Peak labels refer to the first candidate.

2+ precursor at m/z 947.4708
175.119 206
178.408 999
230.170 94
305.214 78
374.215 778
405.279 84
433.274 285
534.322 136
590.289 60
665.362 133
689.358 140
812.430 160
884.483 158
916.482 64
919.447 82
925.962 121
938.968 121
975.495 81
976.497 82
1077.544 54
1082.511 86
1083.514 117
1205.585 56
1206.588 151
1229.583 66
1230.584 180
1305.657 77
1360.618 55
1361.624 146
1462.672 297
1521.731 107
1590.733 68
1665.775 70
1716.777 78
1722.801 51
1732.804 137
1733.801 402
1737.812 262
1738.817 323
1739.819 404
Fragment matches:
* 175.119 = y1
* 374.215 = y3
* 590.289 = y5
* 689.358 = y6
* 919.447 = y8
* 1082.511 = y9
* 1229.583 = y10
* 1360.618 = y11
* 433.274 = b1
* 534.322 = b2
* 665.362 = b3
* 812.430 = b4
* 975.495 = b5
* 1205.585 = b7
* 405.279 = a1
* 305.214 = tag ion
* 976.497 = b5 M+1
* 1083.514 = y9 M+1
Possible identities:
#1 (tmtpro)-QTMFYTEVTDAQR (confidence 99%)
Mods: a TMTpro tag on the N-terminus; Calculated monoisotopic mass: 1892.9263 Da; Backbone bonds with an ion: 9 of 12; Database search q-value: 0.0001; Species: Homo sapiens; Measured neutral mass: 1892.927 Da

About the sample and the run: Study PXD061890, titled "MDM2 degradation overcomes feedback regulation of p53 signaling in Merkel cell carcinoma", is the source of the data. Organism(s): Homo sapiens. Digestion enzyme: trypsin. Fragmentation was carried out by HCD, with Orbitrap Fusion Lumos as the instrument.